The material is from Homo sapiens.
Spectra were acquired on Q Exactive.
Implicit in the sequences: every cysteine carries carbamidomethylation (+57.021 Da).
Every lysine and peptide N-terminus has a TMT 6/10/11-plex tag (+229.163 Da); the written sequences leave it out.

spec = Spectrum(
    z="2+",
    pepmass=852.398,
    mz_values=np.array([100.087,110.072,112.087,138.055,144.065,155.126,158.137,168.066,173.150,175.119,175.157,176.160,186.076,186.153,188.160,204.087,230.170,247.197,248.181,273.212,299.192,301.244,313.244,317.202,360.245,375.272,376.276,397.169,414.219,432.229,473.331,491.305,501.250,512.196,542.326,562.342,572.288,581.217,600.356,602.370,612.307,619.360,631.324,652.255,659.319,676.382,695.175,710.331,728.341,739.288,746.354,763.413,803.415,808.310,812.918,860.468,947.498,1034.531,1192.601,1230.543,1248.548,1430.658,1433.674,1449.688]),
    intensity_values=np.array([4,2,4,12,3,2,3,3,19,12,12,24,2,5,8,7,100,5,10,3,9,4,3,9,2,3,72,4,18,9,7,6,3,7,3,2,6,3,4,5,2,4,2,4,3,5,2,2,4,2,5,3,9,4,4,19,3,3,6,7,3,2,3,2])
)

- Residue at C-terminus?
  K = lysine.

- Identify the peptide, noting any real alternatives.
  S(+79.97)DSASSPSGGADK [high]

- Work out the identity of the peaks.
  376.276 = y1 | 491.305 = y2 | 562.342 = y3 | 619.360 = y4 | 676.382 = y5 | 763.413 = y6 | 860.468 = y7 | 947.498 = y8 | 1034.531 = y9 | 1192.601 = y11 | 397.169 = b1 | 512.196 = b2 | 414.219 = b2-H3PO4 | 501.250 = b3-H3PO4 | 581.217 = b3-H2O | 572.288 = b4-H3PO4 | 652.255 = b4-H2O | 659.319 = b5-H3PO4 | 739.288 = b5-H2O | 746.354 = b6-H3PO4 | 1230.543 = b12-H3PO4 | 803.415 = precursor-H3PO4++ | 230.170 = tag ion

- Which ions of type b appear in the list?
  b1 and b2.

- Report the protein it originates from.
  Phospholipid-transporting ATPase ID (ATP8B2, P98198), residues 1193 to 1205.